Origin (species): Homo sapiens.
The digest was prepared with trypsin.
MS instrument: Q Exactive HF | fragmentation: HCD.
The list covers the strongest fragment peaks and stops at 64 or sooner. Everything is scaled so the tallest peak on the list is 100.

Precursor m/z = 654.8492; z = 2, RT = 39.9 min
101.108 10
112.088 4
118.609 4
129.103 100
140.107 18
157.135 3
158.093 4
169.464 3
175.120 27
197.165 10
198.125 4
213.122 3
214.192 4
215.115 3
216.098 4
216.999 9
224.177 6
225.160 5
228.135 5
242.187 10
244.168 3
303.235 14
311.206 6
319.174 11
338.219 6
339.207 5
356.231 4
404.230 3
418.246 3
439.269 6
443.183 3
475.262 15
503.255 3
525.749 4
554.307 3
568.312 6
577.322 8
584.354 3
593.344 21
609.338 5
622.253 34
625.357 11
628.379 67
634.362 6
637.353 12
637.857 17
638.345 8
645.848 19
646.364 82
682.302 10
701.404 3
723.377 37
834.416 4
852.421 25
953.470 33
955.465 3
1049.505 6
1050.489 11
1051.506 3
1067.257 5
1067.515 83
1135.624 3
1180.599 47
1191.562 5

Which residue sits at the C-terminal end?
Arginine, i.e. R.

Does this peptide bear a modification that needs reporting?
Negative.

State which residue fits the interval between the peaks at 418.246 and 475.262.
The residue mass of glycine (G) is 57.021, which matches the gap of 57.016.

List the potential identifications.
KLNTETFGVSGR, 99%

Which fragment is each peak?
- a1+, 101.11
- imm R-NH3, 112.09
- y1-NH3+, 158.09
- y1+, 175.12
- a2+, 214.19
- y2-NH3+, 215.12
- internal-NT, 216.10
- b2-H2O+, 224.18
- b2-NH3+, 225.16
- internal-LN, 228.14
- b2+, 242.19
- y3+, 319.17
- b3-H2O+, 338.22
- b3-NH3+, 339.21
- b3+, 356.23
- y4+, 418.25
- b4-H2O+, 439.27
- y5+, 475.26
- y10-NH3++, 525.75
- b5-H2O+, 568.31
- prec-H2O++, 645.85
- y7+, 723.38
- y8-H2O+, 834.42
- y8+, 852.42
- y9+, 953.47
- y10-H2O+, 1049.51
- y10-NH3+, 1050.49
- y10+, 1067.52
- y11+, 1180.60

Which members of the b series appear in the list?
b2 and b3.